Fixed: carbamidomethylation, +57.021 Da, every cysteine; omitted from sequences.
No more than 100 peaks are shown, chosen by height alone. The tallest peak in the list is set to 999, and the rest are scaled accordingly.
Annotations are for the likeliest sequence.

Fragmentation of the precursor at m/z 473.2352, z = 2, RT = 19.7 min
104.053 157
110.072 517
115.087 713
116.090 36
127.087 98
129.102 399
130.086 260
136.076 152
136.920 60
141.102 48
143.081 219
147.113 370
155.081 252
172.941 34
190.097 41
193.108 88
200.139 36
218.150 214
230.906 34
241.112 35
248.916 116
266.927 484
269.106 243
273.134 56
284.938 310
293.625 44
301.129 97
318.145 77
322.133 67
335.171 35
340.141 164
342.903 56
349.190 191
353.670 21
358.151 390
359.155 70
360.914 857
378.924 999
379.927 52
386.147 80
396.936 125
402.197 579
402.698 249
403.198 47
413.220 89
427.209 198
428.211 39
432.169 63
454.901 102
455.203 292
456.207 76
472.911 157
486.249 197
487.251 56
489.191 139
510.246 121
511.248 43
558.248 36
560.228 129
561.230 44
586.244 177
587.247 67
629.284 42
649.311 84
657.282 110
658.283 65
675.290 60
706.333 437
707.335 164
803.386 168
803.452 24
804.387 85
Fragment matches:
y_1+ +K 147.113
y_2+ +A 218.150
y_3+ +M 349.190
y_4+ +H 486.249
y_5+ +Y 649.311
y_6+ +G 706.333
y_6++ 353.670
y_7+ +P 803.386
y_7++ 402.197
b_2+ +AA 143.081
y_1-H2O+ 129.102
y_1-NH3+ 130.086
y_2-H2O+ 200.139
a_2+ 115.087
int. PGY 318.145
int. HMA 340.141
int. GYH 358.151
int. YHM 432.169
int. PGYH 455.203
int. GYHM 489.191
int. PGYHM 586.244
int. PGYHMA 657.282
imm M 104.053
imm H 110.072
imm Y 136.076
a_2+ iso1 116.090
int. GYH iso1 359.155
y_7++ iso1 402.698
y_7++ iso2 403.198
int. PGYH iso1 456.207
y_4+ iso1 487.251
int. PGYHM iso1 587.247
int. PGYHMA iso1 658.283
y_6+ iso1 707.335
y_7+ iso1 804.387
Top candidate: AAPGYHMAK
Probability: 99%
Theoretical neutral mass: 944.4538 Da | Matched intensity: 57% | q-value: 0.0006

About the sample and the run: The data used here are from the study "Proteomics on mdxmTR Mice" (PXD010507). Material from Mus musculus was analysed. Sample conditions: strain: mdxmTR; material: skeletal muscle. Digest: trypsin. The mass spectrometer was Q Exactive.